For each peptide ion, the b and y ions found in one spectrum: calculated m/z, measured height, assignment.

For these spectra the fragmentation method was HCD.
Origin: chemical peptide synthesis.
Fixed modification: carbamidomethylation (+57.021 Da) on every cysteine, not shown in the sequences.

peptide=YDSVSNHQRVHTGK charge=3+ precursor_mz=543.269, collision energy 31
147.113 2 y1
204.134 2 y2
279.098 25 b2
305.182 6 y3
366.130 5 b3
413.238 1 y7++
442.241 3 y4
481.768 3 y8++
538.789 5 y9++
582.305 34 y10++
631.839 16 y11++
662.313 2 b11++
675.355 100 y12++
712.837 1 b12++
732.869 70 y13++
741.348 2 b13++
825.469 2 y7
962.528 1 y8

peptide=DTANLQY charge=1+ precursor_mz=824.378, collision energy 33
217.082 46 b2
288.119 25 b3
310.140 25 y2
402.162 100 b4
515.246 95 b5

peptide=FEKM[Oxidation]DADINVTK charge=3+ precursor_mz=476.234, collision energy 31
147.113 96 y1
248.160 80 y2
276.628 3 b4++
277.118 27 b2
287.682 6 y5++
334.141 46 b5++
347.229 28 y3
369.660 11 b6++
405.213 5 b3
427.173 29 b7++
461.272 94 y4
540.737 5 b9++
552.249 6 b4
574.356 62 y5
575.792 43 y10++
640.314 24 y11++
667.276 28 b5
689.383 100 y6
738.313 8 b6
760.420 11 y7
853.340 35 b7
875.447 15 y8
1022.482 9 y9
1080.467 5 b9

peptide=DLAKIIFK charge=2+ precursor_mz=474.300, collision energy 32
147.113 46 y1
229.118 49 b2
294.181 48 y2
300.155 12 b3
324.726 4 y5++
360.244 20 y6++
407.265 28 y3
416.786 19 y7++
428.250 14 b4
520.349 32 y4
541.334 39 b5
648.444 39 y5
654.419 25 b6
719.481 100 y6
801.487 5 b7

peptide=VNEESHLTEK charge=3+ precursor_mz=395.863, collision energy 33
147.113 100 y1
214.119 21 b2
245.647 1 y4++
276.155 31 y2
314.177 30 y5++
343.161 2 b3
357.693 35 y6++
377.203 85 y3
422.214 13 y7++
486.735 12 y8++
490.287 69 y4
543.757 12 y9++
627.346 45 y5
714.378 73 y6
843.421 54 y7
972.463 12 y8

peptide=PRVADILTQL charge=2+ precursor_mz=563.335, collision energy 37
132.102 11 y1
254.161 6 b2
260.160 9 y2
270.150 9 b5++
326.692 3 b6++
353.230 1 b3
361.208 3 y3
424.267 3 b4
433.758 6 b8++
539.294 100 b5
652.378 96 b6
765.462 54 b7
866.509 13 b8
994.568 7 b9

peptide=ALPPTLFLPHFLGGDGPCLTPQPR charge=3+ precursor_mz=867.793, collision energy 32
175.119 3 y1
185.128 21 b2
272.172 28 y2
282.181 5 b3
400.230 2 y3
484.753 28 y8++
497.283 85 y4
513.263 9 y9++
593.366 3 b6
598.331 62 y5
627.798 3 y12++
684.340 5 y13++
711.415 28 y6
757.875 5 y14++
826.404 14 y15++
871.445 14 y7
874.930 48 y16++
931.473 10 y17++
968.498 38 y8
1005.007 12 y18++
1025.520 100 y9
1061.549 9 y19++
1112.073 17 y20++
1140.547 17 y10
1160.599 31 y21++
1197.568 28 y11
1209.125 21 y22++
1254.590 100 y12
1367.674 50 y13
1514.742 21 y14
1651.801 3 y15
1748.854 19 y16